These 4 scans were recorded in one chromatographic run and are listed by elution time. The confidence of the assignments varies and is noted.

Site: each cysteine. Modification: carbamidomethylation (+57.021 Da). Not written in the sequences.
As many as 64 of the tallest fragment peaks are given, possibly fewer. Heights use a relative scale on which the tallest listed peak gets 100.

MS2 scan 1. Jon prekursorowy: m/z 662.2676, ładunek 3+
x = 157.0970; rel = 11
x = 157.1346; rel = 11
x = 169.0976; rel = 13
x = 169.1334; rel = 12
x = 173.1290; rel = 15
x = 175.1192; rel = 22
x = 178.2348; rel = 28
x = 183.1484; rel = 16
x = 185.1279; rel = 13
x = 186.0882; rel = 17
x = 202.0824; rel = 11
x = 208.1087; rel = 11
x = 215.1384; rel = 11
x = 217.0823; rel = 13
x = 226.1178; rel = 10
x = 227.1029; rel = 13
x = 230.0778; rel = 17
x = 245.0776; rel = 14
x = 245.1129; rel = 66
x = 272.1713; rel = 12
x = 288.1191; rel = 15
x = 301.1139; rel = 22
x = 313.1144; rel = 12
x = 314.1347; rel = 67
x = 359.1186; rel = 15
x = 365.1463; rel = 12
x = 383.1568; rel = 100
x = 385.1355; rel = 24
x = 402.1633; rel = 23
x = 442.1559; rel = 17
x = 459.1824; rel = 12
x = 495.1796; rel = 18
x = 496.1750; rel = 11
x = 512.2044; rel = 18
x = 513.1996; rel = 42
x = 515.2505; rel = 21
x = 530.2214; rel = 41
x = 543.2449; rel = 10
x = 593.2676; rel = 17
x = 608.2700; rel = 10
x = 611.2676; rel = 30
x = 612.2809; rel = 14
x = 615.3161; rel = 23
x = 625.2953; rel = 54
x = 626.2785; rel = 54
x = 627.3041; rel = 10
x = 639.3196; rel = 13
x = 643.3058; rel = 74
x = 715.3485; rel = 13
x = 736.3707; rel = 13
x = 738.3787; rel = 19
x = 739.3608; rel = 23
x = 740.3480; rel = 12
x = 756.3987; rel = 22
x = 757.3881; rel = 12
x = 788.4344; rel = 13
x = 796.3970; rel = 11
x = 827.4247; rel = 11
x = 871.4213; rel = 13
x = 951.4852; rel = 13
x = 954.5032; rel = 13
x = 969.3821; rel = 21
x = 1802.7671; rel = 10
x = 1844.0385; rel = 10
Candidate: QNSEALIANDELDCS(+79.97)PE [fairly confident, 90%]
Theoretical neutral mass: 1983.7769 Da | Cleavages seen: 5 of 16 | Protein match: Solute carrier family 7 member 14 (Slc7a14, Q8BXR1) | Observed mass: 1983.781 Da
Ions assigned:
x = 157.0970; rel = 11; assignment = unassigned
x = 157.1346; rel = 11; assignment = int. AL-CO
x = 169.0976; rel = 13; assignment = unassigned
x = 169.1334; rel = 12; assignment = unassigned
x = 173.1290; rel = 15; assignment = unassigned
x = 175.1192; rel = 22; assignment = unassigned
x = 178.2348; rel = 28; assignment = unassigned
x = 183.1484; rel = 16; assignment = unassigned
x = 185.1279; rel = 13; assignment = int. AL
x = 186.0882; rel = 17; assignment = int. AN
x = 202.0824; rel = 11; assignment = int. NS
x = 208.1087; rel = 11; assignment = unassigned
x = 215.1384; rel = 11; assignment = unassigned
x = 217.0823; rel = 13; assignment = int. SE
x = 226.1178; rel = 10; assignment = unassigned
x = 227.1029; rel = 13; assignment = y2-H2O
x = 230.0778; rel = 17; assignment = int. ND
x = 245.0776; rel = 14; assignment = int. DE
x = 245.1129; rel = 66; assignment = y2
x = 272.1713; rel = 12; assignment = unassigned
x = 288.1191; rel = 15; assignment = int. SEA
x = 301.1139; rel = 22; assignment = int. AND
x = 313.1144; rel = 12; assignment = b3-NH3
x = 314.1347; rel = 67; assignment = y3-H3PO4
x = 359.1186; rel = 15; assignment = int. NDE
x = 365.1463; rel = 12; assignment = unassigned
x = 383.1568; rel = 100; assignment = unassigned
x = 385.1355; rel = 24; assignment = unassigned
x = 402.1633; rel = 23; assignment = int. NSEA
x = 442.1559; rel = 17; assignment = b4-NH3
x = 459.1824; rel = 12; assignment = b4
x = 495.1796; rel = 18; assignment = unassigned
x = 496.1750; rel = 11; assignment = unassigned
x = 512.2044; rel = 18; assignment = b5-H2O
x = 513.1996; rel = 42; assignment = b5-NH3
x = 515.2505; rel = 21; assignment = unassigned
x = 530.2214; rel = 41; assignment = b5
x = 543.2449; rel = 10; assignment = unassigned
x = 593.2676; rel = 17; assignment = unassigned
x = 608.2700; rel = 10; assignment = unassigned
x = 611.2676; rel = 30; assignment = unassigned
x = 612.2809; rel = 14; assignment = unassigned
x = 615.3161; rel = 23; assignment = unassigned
x = 625.2953; rel = 54; assignment = b6-H2O
x = 626.2785; rel = 54; assignment = b6-NH3
x = 627.3041; rel = 10; assignment = unassigned
x = 639.3196; rel = 13; assignment = unassigned
x = 643.3058; rel = 74; assignment = b6
x = 715.3485; rel = 13; assignment = unassigned
x = 736.3707; rel = 13; assignment = unassigned
x = 738.3787; rel = 19; assignment = b7-H2O
x = 739.3608; rel = 23; assignment = b7-NH3
x = 740.3480; rel = 12; assignment = unassigned
x = 756.3987; rel = 22; assignment = unassigned
x = 757.3881; rel = 12; assignment = unassigned
x = 788.4344; rel = 13; assignment = unassigned
x = 796.3970; rel = 11; assignment = unassigned
x = 827.4247; rel = 11; assignment = b8
x = 871.4213; rel = 13; assignment = unassigned
x = 951.4852; rel = 13; assignment = unassigned
x = 954.5032; rel = 13; assignment = unassigned
x = 969.3821; rel = 21; assignment = unassigned
x = 1802.7671; rel = 10; assignment = unassigned
x = 1844.0385; rel = 10; assignment = unassigned

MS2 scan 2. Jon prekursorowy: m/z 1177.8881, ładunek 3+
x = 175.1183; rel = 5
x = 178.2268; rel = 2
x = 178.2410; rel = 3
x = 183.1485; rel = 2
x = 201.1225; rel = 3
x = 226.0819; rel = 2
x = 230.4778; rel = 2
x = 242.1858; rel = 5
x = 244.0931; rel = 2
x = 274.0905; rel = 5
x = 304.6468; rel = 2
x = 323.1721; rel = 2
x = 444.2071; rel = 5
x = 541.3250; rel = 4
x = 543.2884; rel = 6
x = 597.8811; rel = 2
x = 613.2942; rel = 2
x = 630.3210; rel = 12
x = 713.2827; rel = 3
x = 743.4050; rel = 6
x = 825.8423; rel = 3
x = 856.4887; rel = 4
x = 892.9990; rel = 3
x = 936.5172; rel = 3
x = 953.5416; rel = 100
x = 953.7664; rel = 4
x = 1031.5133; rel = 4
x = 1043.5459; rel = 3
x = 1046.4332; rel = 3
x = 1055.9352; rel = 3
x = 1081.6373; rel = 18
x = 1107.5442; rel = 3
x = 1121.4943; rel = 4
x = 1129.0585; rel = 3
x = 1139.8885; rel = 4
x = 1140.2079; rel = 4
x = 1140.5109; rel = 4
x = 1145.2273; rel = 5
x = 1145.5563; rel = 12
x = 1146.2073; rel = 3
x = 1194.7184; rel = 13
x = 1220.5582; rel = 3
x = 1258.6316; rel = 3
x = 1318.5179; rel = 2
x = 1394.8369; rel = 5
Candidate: ISENYSDKS(+79.97)DVENADESSSSILKPLISPAAER [tentative, 45%]; ISENYS(+79.97)DKSDVENADESSSSILKPLISPAAER [tentative, 40%]; ISENY(+79.97)SDKSDVENADESSSSILKPLISPAAER [doubtful, 5%]; none of these [doubtful, 10%]
Same sequence; the site is what is uncertain.
Protein match: Electrogenic sodium bicarbonate cotransporter 1 (Slc4a4, O88343) | Observed mass: 3530.642 Da
Ions assigned under the best match:
x = 175.1183; rel = 5; assignment = y1
x = 178.2268; rel = 2; assignment = unassigned
x = 178.2410; rel = 3; assignment = unassigned
x = 183.1485; rel = 2; assignment = unassigned
x = 201.1225; rel = 3; assignment = b2
x = 226.0819; rel = 2; assignment = int. EN-H2O
x = 230.4778; rel = 2; assignment = unassigned
x = 242.1858; rel = 5; assignment = int. LK
x = 244.0931; rel = 2; assignment = int. EN
x = 274.0905; rel = 5; assignment = unassigned
x = 304.6468; rel = 2; assignment = unassigned
x = 323.1721; rel = 2; assignment = unassigned
x = 444.2071; rel = 5; assignment = b4
x = 541.3250; rel = 4; assignment = y10^2
x = 543.2884; rel = 6; assignment = y5
x = 597.8811; rel = 2; assignment = unassigned
x = 613.2942; rel = 2; assignment = y6-NH3
x = 630.3210; rel = 12; assignment = y6
x = 713.2827; rel = 3; assignment = unassigned
x = 743.4050; rel = 6; assignment = y7
x = 825.8423; rel = 3; assignment = unassigned
x = 856.4887; rel = 4; assignment = y8
x = 892.9990; rel = 3; assignment = y17^2
x = 936.5172; rel = 3; assignment = y9-NH3
x = 953.5416; rel = 100; assignment = y9
x = 953.7664; rel = 4; assignment = unassigned
x = 1031.5133; rel = 4; assignment = unassigned
x = 1043.5459; rel = 3; assignment = unassigned
x = 1046.4332; rel = 3; assignment = unassigned
x = 1055.9352; rel = 3; assignment = unassigned
x = 1081.6373; rel = 18; assignment = y10
x = 1107.5442; rel = 3; assignment = unassigned
x = 1121.4943; rel = 4; assignment = unassigned
x = 1129.0585; rel = 3; assignment = unassigned
x = 1139.8885; rel = 4; assignment = unassigned
x = 1140.2079; rel = 4; assignment = unassigned
x = 1140.5109; rel = 4; assignment = unassigned
x = 1145.2273; rel = 5; assignment = p-H3PO4^3
x = 1145.5563; rel = 12; assignment = p-H3PO4^3+i
x = 1146.2073; rel = 3; assignment = unassigned
x = 1194.7184; rel = 13; assignment = y11
x = 1220.5582; rel = 3; assignment = unassigned
x = 1258.6316; rel = 3; assignment = unassigned
x = 1318.5179; rel = 2; assignment = b11
x = 1394.8369; rel = 5; assignment = y13

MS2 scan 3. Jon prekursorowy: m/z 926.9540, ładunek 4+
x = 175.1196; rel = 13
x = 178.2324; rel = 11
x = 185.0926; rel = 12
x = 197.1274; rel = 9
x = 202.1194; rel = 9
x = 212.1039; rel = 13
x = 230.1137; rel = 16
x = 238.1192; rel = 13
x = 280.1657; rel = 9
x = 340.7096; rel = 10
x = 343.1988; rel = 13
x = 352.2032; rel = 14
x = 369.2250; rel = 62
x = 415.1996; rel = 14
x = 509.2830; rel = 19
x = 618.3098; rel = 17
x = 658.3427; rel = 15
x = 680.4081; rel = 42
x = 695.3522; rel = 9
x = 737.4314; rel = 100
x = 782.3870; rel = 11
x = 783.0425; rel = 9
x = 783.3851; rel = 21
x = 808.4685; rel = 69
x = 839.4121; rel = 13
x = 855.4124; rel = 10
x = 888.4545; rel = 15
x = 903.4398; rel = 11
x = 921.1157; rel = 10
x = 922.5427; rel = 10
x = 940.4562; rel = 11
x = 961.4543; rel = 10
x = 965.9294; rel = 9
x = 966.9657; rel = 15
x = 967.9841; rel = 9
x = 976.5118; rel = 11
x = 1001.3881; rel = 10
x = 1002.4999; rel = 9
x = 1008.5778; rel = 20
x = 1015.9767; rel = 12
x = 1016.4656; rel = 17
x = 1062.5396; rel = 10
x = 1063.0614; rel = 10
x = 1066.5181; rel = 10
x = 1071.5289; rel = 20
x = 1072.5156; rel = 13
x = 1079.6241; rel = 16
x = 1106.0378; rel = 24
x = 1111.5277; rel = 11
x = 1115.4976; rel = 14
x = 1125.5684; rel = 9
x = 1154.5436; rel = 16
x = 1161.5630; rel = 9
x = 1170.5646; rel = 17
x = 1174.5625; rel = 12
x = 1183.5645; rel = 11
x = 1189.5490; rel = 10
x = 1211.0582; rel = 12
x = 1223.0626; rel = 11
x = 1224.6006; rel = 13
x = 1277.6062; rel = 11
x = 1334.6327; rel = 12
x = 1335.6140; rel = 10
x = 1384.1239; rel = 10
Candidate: SAEKELSSAVS(+79.97)PPNLHSDTPTFSYASLAGPTIPPR [tentative, 45%]; SAEKELSSAVSPPNLHSDT(+79.97)PTFSYASLAGPTIPPR [doubtful, 25%]; SAEKELSSAVSPPNLHS(+79.97)DTPTFSYASLAGPTIPPR [doubtful, 15%]; none of these [doubtful, 15%]
Same sequence; the site is what is uncertain.
Protein match: Microtubule-associated protein 1A (Map1a, Q9QYR6) | Observed mass: 3703.787 Da
Ions assigned under the best match:
x = 175.1196; rel = 13; assignment = y1
x = 178.2324; rel = 11; assignment = unassigned
x = 185.0926; rel = 12; assignment = unassigned
x = 197.1274; rel = 9; assignment = unassigned
x = 202.1194; rel = 9; assignment = unassigned
x = 212.1039; rel = 13; assignment = int. PN
x = 230.1137; rel = 16; assignment = unassigned
x = 238.1192; rel = 13; assignment = unassigned
x = 280.1657; rel = 9; assignment = unassigned
x = 340.7096; rel = 10; assignment = y6^2
x = 343.1988; rel = 13; assignment = int. ASLA
x = 352.2032; rel = 14; assignment = y3-NH3
x = 369.2250; rel = 62; assignment = y3
x = 415.1996; rel = 14; assignment = unassigned
x = 509.2830; rel = 19; assignment = unassigned
x = 618.3098; rel = 17; assignment = unassigned
x = 658.3427; rel = 15; assignment = b6
x = 680.4081; rel = 42; assignment = y6
x = 695.3522; rel = 9; assignment = unassigned
x = 737.4314; rel = 100; assignment = y7
x = 782.3870; rel = 11; assignment = unassigned
x = 783.0425; rel = 9; assignment = unassigned
x = 783.3851; rel = 21; assignment = unassigned
x = 808.4685; rel = 69; assignment = y8
x = 839.4121; rel = 13; assignment = unassigned
x = 855.4124; rel = 10; assignment = b16-H2O^2
x = 888.4545; rel = 15; assignment = unassigned
x = 903.4398; rel = 11; assignment = b9
x = 921.1157; rel = 10; assignment = unassigned
x = 922.5427; rel = 10; assignment = unassigned
x = 940.4562; rel = 11; assignment = unassigned
x = 961.4543; rel = 10; assignment = unassigned
x = 965.9294; rel = 9; assignment = unassigned
x = 966.9657; rel = 15; assignment = b19-H3PO4^2
x = 967.9841; rel = 9; assignment = unassigned
x = 976.5118; rel = 11; assignment = unassigned
x = 1001.3881; rel = 10; assignment = unassigned
x = 1002.4999; rel = 9; assignment = b10
x = 1008.5778; rel = 20; assignment = y10
x = 1015.9767; rel = 12; assignment = unassigned
x = 1016.4656; rel = 17; assignment = unassigned
x = 1062.5396; rel = 10; assignment = unassigned
x = 1063.0614; rel = 10; assignment = unassigned
x = 1066.5181; rel = 10; assignment = unassigned
x = 1071.5289; rel = 20; assignment = b11-H3PO4
x = 1072.5156; rel = 13; assignment = unassigned
x = 1079.6241; rel = 16; assignment = y11
x = 1106.0378; rel = 24; assignment = unassigned
x = 1111.5277; rel = 11; assignment = unassigned
x = 1115.4976; rel = 14; assignment = unassigned
x = 1125.5684; rel = 9; assignment = unassigned
x = 1154.5436; rel = 16; assignment = unassigned
x = 1161.5630; rel = 9; assignment = unassigned
x = 1170.5646; rel = 17; assignment = unassigned
x = 1174.5625; rel = 12; assignment = unassigned
x = 1183.5645; rel = 11; assignment = unassigned
x = 1189.5490; rel = 10; assignment = unassigned
x = 1211.0582; rel = 12; assignment = unassigned
x = 1223.0626; rel = 11; assignment = b23-H2O^2
x = 1224.6006; rel = 13; assignment = unassigned
x = 1277.6062; rel = 11; assignment = unassigned
x = 1334.6327; rel = 12; assignment = unassigned
x = 1335.6140; rel = 10; assignment = unassigned
x = 1384.1239; rel = 10; assignment = b26-NH3^2

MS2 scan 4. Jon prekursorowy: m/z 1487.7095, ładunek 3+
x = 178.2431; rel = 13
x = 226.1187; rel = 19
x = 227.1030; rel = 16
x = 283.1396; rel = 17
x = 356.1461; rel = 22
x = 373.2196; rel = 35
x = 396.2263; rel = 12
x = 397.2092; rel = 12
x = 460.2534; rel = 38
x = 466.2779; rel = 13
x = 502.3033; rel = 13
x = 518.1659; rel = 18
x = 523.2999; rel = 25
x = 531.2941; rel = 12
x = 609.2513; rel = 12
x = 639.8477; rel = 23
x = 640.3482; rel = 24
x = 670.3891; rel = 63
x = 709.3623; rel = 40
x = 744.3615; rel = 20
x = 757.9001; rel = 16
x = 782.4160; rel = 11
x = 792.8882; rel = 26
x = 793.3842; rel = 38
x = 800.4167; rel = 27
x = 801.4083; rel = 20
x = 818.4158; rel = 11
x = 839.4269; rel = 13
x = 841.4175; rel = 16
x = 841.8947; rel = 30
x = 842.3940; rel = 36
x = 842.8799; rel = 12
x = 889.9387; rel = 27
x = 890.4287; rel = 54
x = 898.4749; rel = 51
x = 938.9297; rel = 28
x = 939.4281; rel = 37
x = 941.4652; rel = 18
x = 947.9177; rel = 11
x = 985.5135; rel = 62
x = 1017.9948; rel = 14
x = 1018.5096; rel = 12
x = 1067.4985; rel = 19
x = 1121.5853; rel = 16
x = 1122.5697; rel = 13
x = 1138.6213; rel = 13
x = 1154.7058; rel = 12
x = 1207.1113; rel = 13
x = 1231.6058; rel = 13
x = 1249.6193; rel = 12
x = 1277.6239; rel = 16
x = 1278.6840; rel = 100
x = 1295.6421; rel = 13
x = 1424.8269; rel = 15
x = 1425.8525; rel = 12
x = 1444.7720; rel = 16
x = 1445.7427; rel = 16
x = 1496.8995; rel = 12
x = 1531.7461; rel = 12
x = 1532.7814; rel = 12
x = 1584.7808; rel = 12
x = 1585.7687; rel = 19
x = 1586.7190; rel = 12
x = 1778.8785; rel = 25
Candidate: QLTACPELPHNVQEILGLAQPEEPSS(+79.97)PS(+79.97)PPVSPMPLSPTR [doubtful, 30%]; QLTACPELPHNVQEILGLAQPEEPS(+79.97)SPS(+79.97)PPVSPMPLSPTR [doubtful, 10%]; QLT(+79.97)ACPELPHNVQEILGLAQPEEPSS(+79.97)PSPPVSPMPLSPTR [doubtful, 5%]; QLT(+79.97)ACPELPHNVQEILGLAQPEEPSSPS(+79.97)PPVSPMPLSPTR [doubtful, 5%]; none of these [tentative, 50%]
Same sequence; the site is what is uncertain.
Observed mass: 4460.107 Da
Ions assigned under the best match:
x = 178.2431; rel = 13; assignment = unassigned
x = 226.1187; rel = 19; assignment = unassigned
x = 227.1030; rel = 16; assignment = unassigned
x = 283.1396; rel = 17; assignment = unassigned
x = 356.1461; rel = 22; assignment = int. PEE
x = 373.2196; rel = 35; assignment = y3
x = 396.2263; rel = 12; assignment = b4-H2O
x = 397.2092; rel = 12; assignment = b4-NH3
x = 460.2534; rel = 38; assignment = y4
x = 466.2779; rel = 13; assignment = unassigned
x = 502.3033; rel = 13; assignment = unassigned
x = 518.1659; rel = 18; assignment = unassigned
x = 523.2999; rel = 25; assignment = unassigned
x = 531.2941; rel = 12; assignment = unassigned
x = 609.2513; rel = 12; assignment = unassigned
x = 639.8477; rel = 23; assignment = y12^2
x = 640.3482; rel = 24; assignment = y12^2+i
x = 670.3891; rel = 63; assignment = y6
x = 709.3623; rel = 40; assignment = unassigned
x = 744.3615; rel = 20; assignment = unassigned
x = 757.9001; rel = 16; assignment = unassigned
x = 782.4160; rel = 11; assignment = unassigned
x = 792.8882; rel = 26; assignment = unassigned
x = 793.3842; rel = 38; assignment = unassigned
x = 800.4167; rel = 27; assignment = unassigned
x = 801.4083; rel = 20; assignment = unassigned
x = 818.4158; rel = 11; assignment = unassigned
x = 839.4269; rel = 13; assignment = unassigned
x = 841.4175; rel = 16; assignment = unassigned
x = 841.8947; rel = 30; assignment = unassigned
x = 842.3940; rel = 36; assignment = unassigned
x = 842.8799; rel = 12; assignment = unassigned
x = 889.9387; rel = 27; assignment = unassigned
x = 890.4287; rel = 54; assignment = unassigned
x = 898.4749; rel = 51; assignment = y8
x = 938.9297; rel = 28; assignment = unassigned
x = 939.4281; rel = 37; assignment = unassigned
x = 941.4652; rel = 18; assignment = unassigned
x = 947.9177; rel = 11; assignment = unassigned
x = 985.5135; rel = 62; assignment = y9
x = 1017.9948; rel = 14; assignment = unassigned
x = 1018.5096; rel = 12; assignment = unassigned
x = 1067.4985; rel = 19; assignment = unassigned
x = 1121.5853; rel = 16; assignment = unassigned
x = 1122.5697; rel = 13; assignment = unassigned
x = 1138.6213; rel = 13; assignment = unassigned
x = 1154.7058; rel = 12; assignment = unassigned
x = 1207.1113; rel = 13; assignment = unassigned
x = 1231.6058; rel = 13; assignment = unassigned
x = 1249.6193; rel = 12; assignment = unassigned
x = 1277.6239; rel = 16; assignment = unassigned
x = 1278.6840; rel = 100; assignment = y12
x = 1295.6421; rel = 13; assignment = unassigned
x = 1424.8269; rel = 15; assignment = unassigned
x = 1425.8525; rel = 12; assignment = unassigned
x = 1444.7720; rel = 16; assignment = y14-H3PO4
x = 1445.7427; rel = 16; assignment = unassigned
x = 1496.8995; rel = 12; assignment = unassigned
x = 1531.7461; rel = 12; assignment = unassigned
x = 1532.7814; rel = 12; assignment = unassigned
x = 1584.7808; rel = 12; assignment = unassigned
x = 1585.7687; rel = 19; assignment = unassigned
x = 1586.7190; rel = 12; assignment = unassigned
x = 1778.8785; rel = 25; assignment = unassigned

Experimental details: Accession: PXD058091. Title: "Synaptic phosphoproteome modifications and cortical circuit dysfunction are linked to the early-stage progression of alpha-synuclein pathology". The sample was taken from Mus musculus. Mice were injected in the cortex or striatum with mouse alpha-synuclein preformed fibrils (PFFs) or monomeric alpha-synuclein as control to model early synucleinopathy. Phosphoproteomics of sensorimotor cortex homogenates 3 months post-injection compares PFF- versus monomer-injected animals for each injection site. Digestion enzyme: trypsin. Recorded with HCD fragmentation (instrument: Orbitrap Fusion Lumos).